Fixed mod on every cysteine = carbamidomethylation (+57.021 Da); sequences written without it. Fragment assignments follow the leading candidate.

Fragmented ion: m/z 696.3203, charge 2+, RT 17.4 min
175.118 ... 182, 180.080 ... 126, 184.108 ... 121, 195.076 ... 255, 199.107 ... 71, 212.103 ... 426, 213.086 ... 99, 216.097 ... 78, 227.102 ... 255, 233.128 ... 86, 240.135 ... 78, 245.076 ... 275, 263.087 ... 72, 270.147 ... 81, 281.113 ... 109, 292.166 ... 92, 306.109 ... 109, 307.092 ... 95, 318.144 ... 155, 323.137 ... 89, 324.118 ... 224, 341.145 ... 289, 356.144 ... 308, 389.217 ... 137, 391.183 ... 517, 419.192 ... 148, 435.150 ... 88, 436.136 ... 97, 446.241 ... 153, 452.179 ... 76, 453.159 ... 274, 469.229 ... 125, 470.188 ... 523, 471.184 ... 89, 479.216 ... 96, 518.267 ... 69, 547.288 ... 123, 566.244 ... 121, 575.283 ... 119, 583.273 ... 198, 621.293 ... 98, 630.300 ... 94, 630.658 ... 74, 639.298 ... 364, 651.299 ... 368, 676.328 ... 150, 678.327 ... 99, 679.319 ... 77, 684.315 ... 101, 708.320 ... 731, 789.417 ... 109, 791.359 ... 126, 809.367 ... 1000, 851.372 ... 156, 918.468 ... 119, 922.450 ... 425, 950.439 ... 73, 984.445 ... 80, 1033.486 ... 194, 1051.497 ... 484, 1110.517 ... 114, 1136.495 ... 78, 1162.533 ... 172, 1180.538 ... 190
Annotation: 809.367 y7, 708.320 y6, 470.188 b4, 391.183 y3, 1051.497 y9, 212.103 b2, 922.450 y8, 651.299 y5, 639.298 y11(2+), 356.144 int(PEE), 341.145 b3, 245.076 y2-18, 453.159 b4-17, 227.102 int(PE), 195.076 b2-17, 324.118 b3-17, 583.273 b5, 1033.486 y9-18, 1180.538 y10, 1162.533 y10-18, 318.144 int(GPY), 446.241 int(GPYK), 419.192 int(TGPY), 389.217 int(PYK), 791.359 y7-18, 469.229 int(PEEI), 566.244 b5-17, 184.108 a2, 684.315 b6, 621.293 b11-17(2+), 292.166 int(YK), 323.137 b3-18, 452.179 b4-18, 263.087 y2, 199.107 int(PE-28)
Peptide candidates:
* NPEEITGPYKED (99%)
Monoisotopic mass: 1390.6252 Da
Precursor mass error: +0.6 ppm
Cleavages seen: 9 of 11
Order not shown by the fragments: P8-Y9, E11-D12

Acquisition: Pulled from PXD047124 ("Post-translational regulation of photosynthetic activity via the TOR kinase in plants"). Sample origin: Nicotiana benthamiana. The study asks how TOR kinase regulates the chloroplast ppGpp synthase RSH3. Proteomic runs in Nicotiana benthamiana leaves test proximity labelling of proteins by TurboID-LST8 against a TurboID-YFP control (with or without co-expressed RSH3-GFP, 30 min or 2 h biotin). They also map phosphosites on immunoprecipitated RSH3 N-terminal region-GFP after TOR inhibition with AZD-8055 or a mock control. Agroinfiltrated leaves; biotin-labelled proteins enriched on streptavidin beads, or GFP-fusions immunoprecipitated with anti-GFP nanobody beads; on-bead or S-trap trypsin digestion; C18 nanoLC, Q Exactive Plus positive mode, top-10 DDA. The proteins underwent trypsin digestion. Acquired with HCD fragmentation.